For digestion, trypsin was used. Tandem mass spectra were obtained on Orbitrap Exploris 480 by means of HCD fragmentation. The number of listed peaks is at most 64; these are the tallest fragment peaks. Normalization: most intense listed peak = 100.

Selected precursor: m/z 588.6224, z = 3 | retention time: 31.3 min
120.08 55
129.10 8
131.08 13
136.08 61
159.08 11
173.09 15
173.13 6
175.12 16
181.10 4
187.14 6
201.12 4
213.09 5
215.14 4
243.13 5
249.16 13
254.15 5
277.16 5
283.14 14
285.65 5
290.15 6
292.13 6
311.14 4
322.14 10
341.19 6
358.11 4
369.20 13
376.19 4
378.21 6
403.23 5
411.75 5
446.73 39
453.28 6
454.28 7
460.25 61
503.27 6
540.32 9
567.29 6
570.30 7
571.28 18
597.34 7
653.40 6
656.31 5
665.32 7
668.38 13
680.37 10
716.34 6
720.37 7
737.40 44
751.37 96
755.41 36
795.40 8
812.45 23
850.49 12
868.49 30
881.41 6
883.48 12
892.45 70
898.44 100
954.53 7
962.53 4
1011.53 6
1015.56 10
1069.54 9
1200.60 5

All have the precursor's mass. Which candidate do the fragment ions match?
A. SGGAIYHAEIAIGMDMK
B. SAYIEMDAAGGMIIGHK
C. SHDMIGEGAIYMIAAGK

B
Matched b and y ion counts: 0 for A, 10 for B and 0 for C.

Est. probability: 99%
Assignments: 129.10 -> y1-H2O, 131.08 -> a2, 136.08 -> imm. Y, 159.08 -> b2, 322.14 -> b3, 341.19 -> y3, 454.28 -> y4, 656.31 -> y13-H2O++, 665.32 -> y13++, 812.45 -> y8, 883.48 -> y9, 954.53 -> y10, 1069.54 -> y11, 1200.60 -> y12
Probably co-isolated: NTKGPVASIFYQGLDR, charge 3, m/z 589.31; its peaks: 175.12 -> y1, 290.15 -> y2, 403.23 -> y3, 460.25 -> y4, 597.34 -> b6, 751.37 -> y6, 755.41 -> b8, 868.49 -> b9, 898.44 -> y7, 1011.53 -> y8, 1015.56 -> b10